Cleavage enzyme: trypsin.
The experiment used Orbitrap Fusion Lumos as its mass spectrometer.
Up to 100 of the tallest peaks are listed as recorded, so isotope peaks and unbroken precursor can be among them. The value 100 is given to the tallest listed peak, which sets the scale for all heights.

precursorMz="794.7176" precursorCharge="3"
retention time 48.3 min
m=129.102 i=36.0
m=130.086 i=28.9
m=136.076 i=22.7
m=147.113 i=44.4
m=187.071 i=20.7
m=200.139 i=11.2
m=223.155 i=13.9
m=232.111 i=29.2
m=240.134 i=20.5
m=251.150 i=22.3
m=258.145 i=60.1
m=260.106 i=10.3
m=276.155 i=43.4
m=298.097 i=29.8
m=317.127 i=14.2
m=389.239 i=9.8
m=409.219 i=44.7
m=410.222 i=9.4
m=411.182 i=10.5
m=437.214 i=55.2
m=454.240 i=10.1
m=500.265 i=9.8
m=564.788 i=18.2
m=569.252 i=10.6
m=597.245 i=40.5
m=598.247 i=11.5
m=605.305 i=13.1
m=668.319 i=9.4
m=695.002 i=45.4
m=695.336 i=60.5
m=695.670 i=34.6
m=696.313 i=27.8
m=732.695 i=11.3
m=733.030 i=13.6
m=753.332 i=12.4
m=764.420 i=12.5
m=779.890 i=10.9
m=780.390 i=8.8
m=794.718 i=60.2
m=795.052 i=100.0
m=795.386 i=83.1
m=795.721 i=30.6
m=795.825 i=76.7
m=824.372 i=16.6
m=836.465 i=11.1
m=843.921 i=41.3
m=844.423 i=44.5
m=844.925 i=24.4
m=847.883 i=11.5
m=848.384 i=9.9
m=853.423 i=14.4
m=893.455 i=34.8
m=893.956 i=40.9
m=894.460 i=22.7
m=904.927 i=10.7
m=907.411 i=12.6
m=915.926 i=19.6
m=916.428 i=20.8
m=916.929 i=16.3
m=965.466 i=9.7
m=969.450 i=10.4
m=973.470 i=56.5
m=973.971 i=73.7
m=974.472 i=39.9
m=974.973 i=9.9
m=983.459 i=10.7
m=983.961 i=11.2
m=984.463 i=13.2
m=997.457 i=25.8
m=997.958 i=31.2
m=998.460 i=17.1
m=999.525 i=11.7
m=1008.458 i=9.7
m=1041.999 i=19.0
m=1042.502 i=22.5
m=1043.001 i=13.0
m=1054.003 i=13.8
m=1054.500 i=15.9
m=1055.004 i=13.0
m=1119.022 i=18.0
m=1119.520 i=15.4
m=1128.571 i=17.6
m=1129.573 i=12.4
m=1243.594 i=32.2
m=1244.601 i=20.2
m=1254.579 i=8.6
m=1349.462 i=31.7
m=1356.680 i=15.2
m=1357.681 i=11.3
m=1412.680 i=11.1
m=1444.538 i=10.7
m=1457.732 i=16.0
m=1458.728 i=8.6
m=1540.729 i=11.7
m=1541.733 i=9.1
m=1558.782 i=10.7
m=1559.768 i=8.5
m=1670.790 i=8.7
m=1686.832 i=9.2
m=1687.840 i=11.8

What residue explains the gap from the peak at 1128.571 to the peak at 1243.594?
The spacing comes out at 115.023. That corresponds to aspartate (D), residue mass 115.027.

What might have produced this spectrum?
GELHC[+57.0215]VGATTLDEYRQYIEK
Confidence: 99%
Alternative assignments: nothing close

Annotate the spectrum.
129.102 y1-H2O, 130.086 y1-NH3, 136.076 Imm-Y, 147.113 y1, 187.071 b2, 223.155 int. LH-CO, 232.111 int. C[+57.0215]V-CO, 251.150 int. LH, 258.145 y2-H2O, 260.106 int. C[+57.0215]V, 276.155 y2, 298.097 int. HC[+57.0215], 317.127 int. C[+57.0215]VG, 389.239 y3, 409.219 a4, 410.222 a4 isotope, 411.182 int. LHC[+57.0215], 437.214 b4, 500.265 y7^2+, 564.788 y8^2+, 569.252 a5, 597.245 b5, 598.247 b5 isotope, 668.319 a6, 695.002 y17^3+, 695.336 y17^3+ isotope, 695.670 y17^3+ 2nd isotope, 696.313 b6, 732.695 y18^3+, 733.030 y18^3+ isotope, 753.332 b7, 779.890 y12^2+, 780.390 y12^2+ isotope, 794.718 parent^3+, 795.052 parent^3+ isotope, 795.386 parent^3+ 2nd isotope, 795.721 parent^3+ 3rd isotope, 824.372 b8, 836.465 y6, 843.921 y14^2+, 844.423 y14^2+ isotope, 844.925 y14^2+ 2nd isotope, 893.455 y15^2+, 893.956 y15^2+ isotope, 894.460 y15^2+ 2nd isotope, 907.411 b9-H2O, 915.926 b16^2+, 916.428 b16^2+ isotope, 916.929 b16^2+ 2nd isotope, 973.470 y16^2+, 973.971 y16^2+ isotope, 974.472 y16^2+ 2nd isotope, 974.973 y16^2+ 3rd isotope, 997.457 b17^2+, 997.958 b17^2+ isotope, 998.460 b17^2+ 2nd isotope, 999.525 y7, 1008.458 b10-H2O, 1041.999 y17^2+, 1042.502 y17^2+ isotope, 1043.001 y17^2+ 2nd isotope, 1054.003 b18^2+, 1054.500 b18^2+ isotope, 1055.004 b18^2+ 2nd isotope, 1128.571 y8, 1129.573 y8 isotope, 1243.594 y9, 1244.601 y9 isotope, 1254.579 b12, 1356.680 y10, 1357.681 y10 isotope, 1457.732 y11, 1458.728 y11 isotope, 1558.782 y12, 1686.832 y14, 1687.840 y14 isotope